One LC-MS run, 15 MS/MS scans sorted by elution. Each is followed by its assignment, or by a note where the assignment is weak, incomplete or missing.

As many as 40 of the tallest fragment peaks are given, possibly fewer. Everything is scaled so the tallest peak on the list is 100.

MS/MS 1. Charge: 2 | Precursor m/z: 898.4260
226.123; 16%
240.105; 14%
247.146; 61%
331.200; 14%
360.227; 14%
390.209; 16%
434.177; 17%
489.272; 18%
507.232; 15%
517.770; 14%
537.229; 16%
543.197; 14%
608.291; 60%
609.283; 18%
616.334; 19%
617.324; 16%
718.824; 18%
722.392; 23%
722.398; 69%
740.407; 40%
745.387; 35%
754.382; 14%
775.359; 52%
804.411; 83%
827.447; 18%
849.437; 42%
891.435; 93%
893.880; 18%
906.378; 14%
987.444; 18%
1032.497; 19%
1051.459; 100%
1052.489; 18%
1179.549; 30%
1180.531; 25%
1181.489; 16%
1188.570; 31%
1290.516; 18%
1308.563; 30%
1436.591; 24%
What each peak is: y3 +SQR = 390.209; y5 +AM[Oxidation] = 608.291; y7 +PV = 804.411; y8 +S = 891.435; y9 +C[Carbamidomethyl] = 1051.459; y11 +Q[Deamidated]Q = 1308.563; y12++ +Q = 718.824; y13++ +L = 775.359; b2 +VF = 247.146; b3 +L = 360.227; b5 +QQ[Deamidated] = 617.324; b6 +Q = 745.387; b10 = 1188.570; y7-CH4SO = 740.407
Possible sequences: {"VFLQQ[Deamidated]QC[Carbamidomethyl]SPVAM[Oxidation]SQR": "uncertain", "VFLQQQ[Deamidated]C[Carbamidomethyl]SPVAM[Oxidation]SQR": "outside chance", "VFLQ[Deamidated]QQC[Carbamidomethyl]SPVAM[Oxidation]SQR": "outside chance"}
Positional isomers that this scan does not fully resolve.

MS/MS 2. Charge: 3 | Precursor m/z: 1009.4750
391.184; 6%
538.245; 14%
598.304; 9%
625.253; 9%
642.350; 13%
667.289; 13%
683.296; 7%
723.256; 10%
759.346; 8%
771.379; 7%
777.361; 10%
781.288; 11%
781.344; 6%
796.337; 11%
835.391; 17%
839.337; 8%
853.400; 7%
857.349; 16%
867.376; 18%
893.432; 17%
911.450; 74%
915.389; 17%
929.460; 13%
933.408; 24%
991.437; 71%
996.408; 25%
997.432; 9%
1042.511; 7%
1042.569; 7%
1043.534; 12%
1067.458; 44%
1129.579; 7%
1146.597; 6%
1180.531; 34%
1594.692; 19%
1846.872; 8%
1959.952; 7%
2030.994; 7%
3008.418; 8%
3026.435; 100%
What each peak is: y3 +EDK = 391.184; y4 +F = 538.245; y5 +E = 667.289; y6 +E = 796.337; y7 +A = 867.376; y8 +E = 996.408; y9 +A = 1067.458; y10 +L = 1180.531; y14 = 1594.692; b6 = 642.350; b7 +E = 771.379; b9 +GT = 929.460; b11 +IS = 1129.579; b17 = 1846.872; b18 +L = 1959.952; b19 +A = 2030.994; b9-H2O = 911.450
Possible sequences: {"KVEDAVEGTISW[Trp->Kynurenin]LDGNQLAEAEEFEDK": "probable"}

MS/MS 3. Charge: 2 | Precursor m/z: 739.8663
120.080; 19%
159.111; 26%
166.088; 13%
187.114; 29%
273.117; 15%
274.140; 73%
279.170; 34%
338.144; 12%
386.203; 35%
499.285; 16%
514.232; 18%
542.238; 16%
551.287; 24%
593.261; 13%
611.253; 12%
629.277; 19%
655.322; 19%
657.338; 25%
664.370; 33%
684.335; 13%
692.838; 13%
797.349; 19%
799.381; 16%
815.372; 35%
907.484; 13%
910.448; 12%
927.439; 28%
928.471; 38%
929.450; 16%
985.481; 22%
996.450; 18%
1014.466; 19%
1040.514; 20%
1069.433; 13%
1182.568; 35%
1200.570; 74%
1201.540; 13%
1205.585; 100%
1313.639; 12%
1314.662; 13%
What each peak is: y1 +F = 166.088; y2 +L = 279.170; y5 +GSQ = 551.287; y6 +L = 664.370; y8 +GW = 907.484; y12 = 1205.585; b3 +SVS = 274.140; b8 = 629.277; b9 +W = 815.372; b11 +LG = 985.481; b13 +SQ = 1200.570; b14 +L = 1313.639; b9-H2O = 797.349; b10-H2O = 910.448; b13-H2O = 1182.568; a2 = 159.111; internal LGSQ = 386.203; internal PGGSGW = 542.238; imm F = 120.080
Possible sequences: {"SVSPGGSGWLGSQLF": "secure"}

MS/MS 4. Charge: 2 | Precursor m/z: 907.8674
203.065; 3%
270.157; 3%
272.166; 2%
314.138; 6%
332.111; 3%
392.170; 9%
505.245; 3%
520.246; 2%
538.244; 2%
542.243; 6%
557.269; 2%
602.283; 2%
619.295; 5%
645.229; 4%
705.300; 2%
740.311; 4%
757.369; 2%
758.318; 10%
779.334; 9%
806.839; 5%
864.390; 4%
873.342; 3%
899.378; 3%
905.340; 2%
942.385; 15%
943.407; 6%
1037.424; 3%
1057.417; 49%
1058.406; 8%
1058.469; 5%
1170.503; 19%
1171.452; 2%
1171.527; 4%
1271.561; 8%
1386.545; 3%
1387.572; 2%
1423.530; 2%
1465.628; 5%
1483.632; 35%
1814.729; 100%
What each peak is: y3 +GC[Carbamidomethyl]R = 392.170; y4 +L = 505.245; y5 +N = 619.295; y6 +C[Carbamidomethyl] = 779.334; y7 +Y = 942.385; y8 +D = 1057.417; y9 +I = 1170.503; y10 +T = 1271.561; y12 +PD = 1483.632; y13++ +E = 806.839; b2 +SD = 203.065; b3 +E = 332.111; b6 +PDT = 645.229; b7 +I = 758.318; b8 +D = 873.342; y5-NH3 = 602.283; y12-H2O = 1465.628; b7-H2O = 740.311; precursor = 1814.729; internal PDTID = 542.243
Possible sequences: {"SDEPDTIDYC[Carbamidomethyl]NLGC[Carbamidomethyl]R": "secure"}

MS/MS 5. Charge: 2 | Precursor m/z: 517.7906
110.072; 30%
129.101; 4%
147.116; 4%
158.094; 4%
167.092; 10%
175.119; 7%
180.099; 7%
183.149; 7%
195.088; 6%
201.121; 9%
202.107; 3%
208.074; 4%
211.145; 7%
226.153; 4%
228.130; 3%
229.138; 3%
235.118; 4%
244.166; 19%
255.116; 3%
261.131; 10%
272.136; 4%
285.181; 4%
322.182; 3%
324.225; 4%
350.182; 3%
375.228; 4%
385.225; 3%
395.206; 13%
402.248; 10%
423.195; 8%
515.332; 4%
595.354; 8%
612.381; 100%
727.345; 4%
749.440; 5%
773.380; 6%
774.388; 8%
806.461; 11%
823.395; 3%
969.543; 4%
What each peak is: y1 +R = 175.119; y3 +LN = 402.248; y4 +L = 515.332; y5 +P = 612.381; y6 +H = 749.440; y6++ = 375.228; y7 +G = 806.461; b4 = 423.195; y1-NH3 = 158.094; y2-NH3 = 272.136; y3-NH3 = 385.225; y5-NH3 = 595.354; a2 = 201.121; a4 = 395.206; internal GH-CO = 167.092; internal PL-CO = 183.149; internal GH = 195.088; internal PL = 211.145; internal HP = 235.118; internal PLL = 324.225; imm H = 110.072
Possible sequences: {"DLGHPLLNR": "secure"}

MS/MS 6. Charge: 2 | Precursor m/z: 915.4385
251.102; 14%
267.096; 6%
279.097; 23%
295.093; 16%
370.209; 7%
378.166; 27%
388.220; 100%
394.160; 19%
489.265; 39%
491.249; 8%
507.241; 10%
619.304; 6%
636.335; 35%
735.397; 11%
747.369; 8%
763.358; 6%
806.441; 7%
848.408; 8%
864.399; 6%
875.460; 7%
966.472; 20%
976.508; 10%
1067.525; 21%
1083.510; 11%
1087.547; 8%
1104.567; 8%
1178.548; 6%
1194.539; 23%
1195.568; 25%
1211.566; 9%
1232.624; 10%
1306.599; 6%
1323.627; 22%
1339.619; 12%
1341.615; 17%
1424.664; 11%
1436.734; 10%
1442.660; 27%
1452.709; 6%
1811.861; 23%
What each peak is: none made
Possible sequences: no peptide assigned

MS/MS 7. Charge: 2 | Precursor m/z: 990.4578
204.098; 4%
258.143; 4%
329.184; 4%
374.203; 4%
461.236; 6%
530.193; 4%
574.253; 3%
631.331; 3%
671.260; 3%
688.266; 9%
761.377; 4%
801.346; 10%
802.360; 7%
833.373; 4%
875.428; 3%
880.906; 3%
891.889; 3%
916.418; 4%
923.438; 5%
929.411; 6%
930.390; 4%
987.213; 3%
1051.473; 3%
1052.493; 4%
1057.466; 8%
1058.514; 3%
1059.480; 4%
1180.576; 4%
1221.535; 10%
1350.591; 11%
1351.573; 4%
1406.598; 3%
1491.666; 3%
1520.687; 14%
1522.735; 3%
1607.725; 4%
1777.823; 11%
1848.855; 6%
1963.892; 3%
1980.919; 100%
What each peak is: y2 +AN = 204.098; y4 +GL = 374.203; y5 +S = 461.236; y7 +GI = 631.331; y9 +YE = 923.438; b4 = 530.193; b6 +SA = 688.266; b7 +L = 801.346; b8 +Q = 929.411; b9 +Q = 1057.466; b12 +YEG = 1406.598; internal GIS = 258.143
Possible sequences: {"DHNYSALQQYEGISGLAN": "secure"}

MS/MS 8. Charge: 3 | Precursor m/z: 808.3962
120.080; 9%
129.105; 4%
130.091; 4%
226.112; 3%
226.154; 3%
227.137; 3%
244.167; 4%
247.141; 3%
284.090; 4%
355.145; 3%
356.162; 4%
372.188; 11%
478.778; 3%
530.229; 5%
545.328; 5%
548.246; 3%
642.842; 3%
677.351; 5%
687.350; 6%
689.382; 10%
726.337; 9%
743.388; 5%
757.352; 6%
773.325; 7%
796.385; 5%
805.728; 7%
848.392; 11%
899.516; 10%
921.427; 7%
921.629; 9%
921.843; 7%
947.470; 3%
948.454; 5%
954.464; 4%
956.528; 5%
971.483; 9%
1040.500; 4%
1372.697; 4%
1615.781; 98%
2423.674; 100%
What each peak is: y5 = 545.328; y7 +GS = 689.382; y9 +PL = 899.516; y10++ +G = 478.778; y14++ = 642.842; y15++ +S[Phospho] = 726.337; b7 = 757.352; b9 +TI = 971.483; y15-H3PO4++ = 677.351; b9-NH3 = 954.464; b10-H3PO4 = 1040.500
Possible sequences: {"DLPNGLM[Oxidation]TIS[Phospho]PGSSGPLGSPVTTK at M+1": "probable"}

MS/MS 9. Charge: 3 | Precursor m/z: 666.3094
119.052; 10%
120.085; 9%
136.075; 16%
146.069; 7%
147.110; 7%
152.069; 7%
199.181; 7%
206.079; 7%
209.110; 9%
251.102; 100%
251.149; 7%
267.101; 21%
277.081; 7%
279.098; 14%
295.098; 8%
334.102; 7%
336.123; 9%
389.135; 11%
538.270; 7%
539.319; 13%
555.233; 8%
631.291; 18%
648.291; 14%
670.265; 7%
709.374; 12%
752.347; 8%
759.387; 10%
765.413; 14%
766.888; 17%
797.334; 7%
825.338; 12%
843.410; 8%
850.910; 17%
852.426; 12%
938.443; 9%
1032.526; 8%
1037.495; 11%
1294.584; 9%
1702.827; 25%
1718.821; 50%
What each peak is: y1 +K = 147.110; y6 = 765.413; y12++ = 709.374; y13++ +D = 766.888; y15 +GE = 1718.821; b2 +DY = 279.098; b3 +G = 336.123; y15-H2O++ = 850.910; a2 = 251.102; imm Y = 136.075
Possible sequences: {"DYGEDSEGLH[Oxidation]IVQEYVK": "outside chance"}

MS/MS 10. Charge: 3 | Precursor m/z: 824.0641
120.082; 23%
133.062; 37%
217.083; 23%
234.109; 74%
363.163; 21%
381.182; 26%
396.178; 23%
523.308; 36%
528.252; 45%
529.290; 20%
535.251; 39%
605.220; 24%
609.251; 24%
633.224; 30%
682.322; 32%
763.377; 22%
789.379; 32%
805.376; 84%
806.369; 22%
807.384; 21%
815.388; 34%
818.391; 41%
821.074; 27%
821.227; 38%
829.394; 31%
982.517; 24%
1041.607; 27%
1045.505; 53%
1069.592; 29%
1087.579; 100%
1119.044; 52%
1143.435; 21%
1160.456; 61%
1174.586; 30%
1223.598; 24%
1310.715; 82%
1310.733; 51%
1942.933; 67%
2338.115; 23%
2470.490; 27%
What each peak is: y1 +N = 133.062; y2 +T = 234.109; y3 +F = 381.182; y4 +F = 528.252; y10 = 1160.456; b5 = 523.308; b11 = 1069.592; b13 +LQ = 1310.715; b19 = 1942.933; b20++ +F = 1045.505; b21++ +F = 1119.044; b22 +T = 2338.115; y2-NH3 = 217.083; y3-H2O = 363.163; y7-H2O = 763.377; y10-NH3 = 1143.435; precursor-NH3+++ = 818.391; internal PDS[Phospho]PGV = 633.224; imm F = 120.082
Possible sequences: {"APTPRPPPPASLQPDS[Phospho]PGVFFTN": "probable"}

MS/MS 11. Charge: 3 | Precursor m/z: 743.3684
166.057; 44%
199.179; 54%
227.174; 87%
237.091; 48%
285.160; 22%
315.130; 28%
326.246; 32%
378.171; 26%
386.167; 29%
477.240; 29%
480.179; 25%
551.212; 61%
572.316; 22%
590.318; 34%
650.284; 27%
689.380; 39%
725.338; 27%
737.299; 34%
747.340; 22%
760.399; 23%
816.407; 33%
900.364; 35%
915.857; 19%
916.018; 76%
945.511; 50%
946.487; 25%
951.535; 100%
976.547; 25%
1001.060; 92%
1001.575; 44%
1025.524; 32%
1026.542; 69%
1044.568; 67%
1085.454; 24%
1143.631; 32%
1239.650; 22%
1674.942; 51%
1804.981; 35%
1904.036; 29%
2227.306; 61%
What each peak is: y1 +M[Oxidation] = 166.057; y2 +A = 237.091; y4 +DQ = 480.179; y5 +A = 551.212; y6 +V = 650.284; y7 +S = 737.299; y8 +Y = 900.364; y10 +GQ = 1085.454; b5 = 590.318; b6 +V = 689.380; b9 +AGQ = 945.511; b10 +V = 1044.568; b11 +V = 1143.631; b5-H2O = 572.316; b10-H2O = 1026.542; internal ADQ = 315.130; internal ADQA = 386.167
Possible sequences: {"IVTEFVAGQVVGQYSVADQAM[Oxidation]": "secure"}

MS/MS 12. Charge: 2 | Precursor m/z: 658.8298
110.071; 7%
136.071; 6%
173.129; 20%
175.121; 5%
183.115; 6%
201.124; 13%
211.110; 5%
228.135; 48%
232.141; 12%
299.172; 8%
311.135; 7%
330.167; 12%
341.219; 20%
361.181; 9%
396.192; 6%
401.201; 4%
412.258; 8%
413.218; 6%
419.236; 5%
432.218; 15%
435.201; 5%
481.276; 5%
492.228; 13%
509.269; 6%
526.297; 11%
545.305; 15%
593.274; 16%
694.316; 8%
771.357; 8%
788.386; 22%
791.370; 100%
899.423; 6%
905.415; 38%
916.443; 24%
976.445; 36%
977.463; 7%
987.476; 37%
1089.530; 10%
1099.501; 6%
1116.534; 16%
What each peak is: y1 +R = 175.121; y2 +G = 232.141; y3 +E = 361.181; y4 +A = 432.218; y5 +L = 545.305; y7 +EN = 788.386; y8 +Q = 916.443; y9 +A = 987.476; y10 +E = 1116.534; b2 +SL = 201.124; b3 +E = 330.167; b4 +A = 401.201; y7-NH3 = 771.357; y8-NH3 = 899.423; y10-NH3 = 1099.501; b2-H2O = 183.115; a2 = 173.129; internal NLA = 299.172
Possible sequences: {"SLEAQENLAEGR": "favoured", "SLEAQQN[Deamidated]LAEGR": "outside chance"}

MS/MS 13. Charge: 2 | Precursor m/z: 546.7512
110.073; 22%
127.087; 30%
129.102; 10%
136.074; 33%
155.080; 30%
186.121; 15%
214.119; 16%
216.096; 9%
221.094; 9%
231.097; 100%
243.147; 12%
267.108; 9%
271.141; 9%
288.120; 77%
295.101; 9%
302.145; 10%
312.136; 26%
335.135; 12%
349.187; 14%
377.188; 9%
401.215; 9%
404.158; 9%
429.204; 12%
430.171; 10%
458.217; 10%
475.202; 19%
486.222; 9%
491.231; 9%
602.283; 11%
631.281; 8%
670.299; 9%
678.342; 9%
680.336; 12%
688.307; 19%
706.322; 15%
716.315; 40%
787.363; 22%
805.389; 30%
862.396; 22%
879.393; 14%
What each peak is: y2 +PD = 231.097; y3 +G = 288.120; y5 +AV = 458.217; y7 +GS = 602.283; y9 +GG = 716.315; y10 +Y = 879.393; b3 +GGV = 214.119; b4 +Y = 377.188; b6 +GG = 491.231; b9 +GSA = 706.322; b10 +V = 805.389; b11 +G = 862.396; b9-H2O = 688.307; b10-H2O = 787.363; a3 = 186.121; a4 = 349.187; internal YG = 221.094; internal YGGG = 335.135; imm Y = 136.074
Possible sequences: {"GGVYGGGSAVGPD": "secure"}

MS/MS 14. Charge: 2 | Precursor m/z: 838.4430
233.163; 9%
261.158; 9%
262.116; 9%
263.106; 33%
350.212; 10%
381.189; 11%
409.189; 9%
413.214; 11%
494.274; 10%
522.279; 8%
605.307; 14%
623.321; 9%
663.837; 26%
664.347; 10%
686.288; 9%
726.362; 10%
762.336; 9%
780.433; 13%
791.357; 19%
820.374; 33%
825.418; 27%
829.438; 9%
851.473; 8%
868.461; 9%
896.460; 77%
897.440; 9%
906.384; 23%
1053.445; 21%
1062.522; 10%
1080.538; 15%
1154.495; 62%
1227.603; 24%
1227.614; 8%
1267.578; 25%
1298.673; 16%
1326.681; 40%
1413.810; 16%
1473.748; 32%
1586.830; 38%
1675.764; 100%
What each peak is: y3 +FLA = 350.212; y7 = 780.433; y8 +A = 851.473; b7 = 726.362; b8 +V = 825.418; b8++ = 413.214; b9 +A = 896.460; b11 +PS = 1080.538; b12 +F = 1227.614; b13 +V = 1326.681; b13++ = 663.837; b14 +F = 1473.748; b15 +L = 1586.830; b11-H2O = 1062.522; b12-H2O++ = 605.307; a9 = 868.461; precursor-H2O++ = 829.438; internal FL-CO = 233.163; internal FL = 261.158
Possible sequences: {"RAGQPSEVAPSFVFLA": "secure"}

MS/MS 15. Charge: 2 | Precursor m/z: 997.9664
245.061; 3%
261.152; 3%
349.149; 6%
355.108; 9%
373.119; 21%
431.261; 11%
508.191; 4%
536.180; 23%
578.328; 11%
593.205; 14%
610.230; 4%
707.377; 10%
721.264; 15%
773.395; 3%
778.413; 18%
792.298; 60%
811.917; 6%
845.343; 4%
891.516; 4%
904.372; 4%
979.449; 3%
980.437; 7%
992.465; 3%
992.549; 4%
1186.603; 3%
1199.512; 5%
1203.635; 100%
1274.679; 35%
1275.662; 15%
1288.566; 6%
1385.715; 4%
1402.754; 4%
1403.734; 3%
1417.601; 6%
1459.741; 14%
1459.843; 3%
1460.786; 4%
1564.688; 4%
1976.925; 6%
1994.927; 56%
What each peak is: y2 +NK = 261.152; y4 +GL = 431.261; y5 +F = 578.328; y6 +E = 707.377; y7 +A = 778.413; y9 +TL = 992.549; y11 +PN = 1203.635; y12 +A = 1274.679; y13 +Q = 1402.754; y14 +G = 1459.741; y15++ +Y = 811.917; b2 +C[Pyro-carbamidomethyl]T = 245.061; b3 +Q = 373.119; b4 +Y = 536.180; b5 +G = 593.205; b6 +Q = 721.264; b7 +A = 792.298; b12 = 1288.566; b13 +E = 1417.601; b14 +F = 1564.688; y11-NH3 = 1186.603; y13-NH3 = 1385.715; b3-H2O = 355.108; b11-H2O = 1199.512; a4 = 508.191; precursor = 1994.927; internal QYG = 349.149
Possible sequences: {"C[Pyro-carbamidomethyl]TQYGQAPNTLAEFGLNK": "favoured"}

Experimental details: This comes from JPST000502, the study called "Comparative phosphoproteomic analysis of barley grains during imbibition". Recorded for this sample: organism: Hordeum vulgare; strain: Golden Promise; material: embryo; extract: phosphopeptide enrichment (HAMMOC, titania). The proteins had been digested by trypsin. Acquisition was done on TripleTOF 5600.